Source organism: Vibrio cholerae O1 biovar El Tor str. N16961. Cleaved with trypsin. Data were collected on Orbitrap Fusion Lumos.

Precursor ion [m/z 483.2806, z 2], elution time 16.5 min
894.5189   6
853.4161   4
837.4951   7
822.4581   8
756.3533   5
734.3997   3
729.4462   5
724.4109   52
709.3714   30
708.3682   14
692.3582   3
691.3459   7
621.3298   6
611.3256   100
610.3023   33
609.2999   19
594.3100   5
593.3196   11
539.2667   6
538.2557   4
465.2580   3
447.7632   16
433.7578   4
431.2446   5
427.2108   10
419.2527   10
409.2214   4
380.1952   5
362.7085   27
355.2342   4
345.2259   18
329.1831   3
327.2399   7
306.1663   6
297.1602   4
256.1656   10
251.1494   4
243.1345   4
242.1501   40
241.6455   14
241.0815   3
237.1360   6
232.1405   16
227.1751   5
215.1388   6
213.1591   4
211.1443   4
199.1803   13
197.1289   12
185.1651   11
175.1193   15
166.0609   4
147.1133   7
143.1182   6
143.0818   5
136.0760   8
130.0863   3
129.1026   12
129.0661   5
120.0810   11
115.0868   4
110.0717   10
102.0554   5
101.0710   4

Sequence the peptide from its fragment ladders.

The neutral mass calculated from the precursor m/z 483.2806 and charge 2+ is 964.547 Da.

With water plus a proton (19.018) as the starting point, the y ladder from the C-terminus reads:
y1 175.1193: +156.1015 = R
y2 232.1405: +57.0212 = G
y3 345.2259: +113.0854 = L/I
y5 611.3256: +266.0997 = possibly E + H
y6 724.4109: +113.0853 = L/I
y7 837.4951: +113.0842 = L/I
y8 894.5189: +57.0238 = G
From the last y ion up to MH+: 71.04 = A

The b ladder begins at 1.007 (a proton) and is read from the N-terminus:
b 129.0661: +128.0588 = possibly Q, or A + G
b 242.1501: +113.0840 = L/I
b 355.2342: +113.0841 = L/I
b 621.3298: +266.0956 = possibly E + H
Last b ion to MH+ minus water: 326.21 = a gap, not read here

Reading, N- to C-terminus: AGLL[gap 266.0956]LGR (unresolved stretches are given as masses). Read L as L or I.

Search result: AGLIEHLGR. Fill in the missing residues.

266.0956 = EH (calculated 266.102)
The peptide's calculated mass is 964.545 Da.

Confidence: very strong, 99%
Interpreted peaks:
y1	175.1193
y2	232.1405
y3	345.2259
y4++	241.6455
y5	611.3256
y5++	306.1663
y6	724.4109
y6++	362.7085
y7	837.4951
y7++	419.2527
y8	894.5189
y8++	447.7632
b2	129.0661
b3	242.1501
b4	355.2342
b6	621.3298
y4-NH3	465.2580
y5-H2O	593.3196
y5-H2O++	297.1602
a2	101.0710
a4	327.2399
int. LI-CO	199.1803
int. IE-CO	215.1388
int. LI	227.1751
int. IE	243.1345
int. HL	251.1494
int. IEH	380.1952
Imm-E	102.0554
Imm-H	110.0717
Probably co-isolated: AAIVAEYAR (2+, m/z 482.27): b2 143.0818, b3 256.1656, y3 409.2214, y5 609.2999, y6 708.3682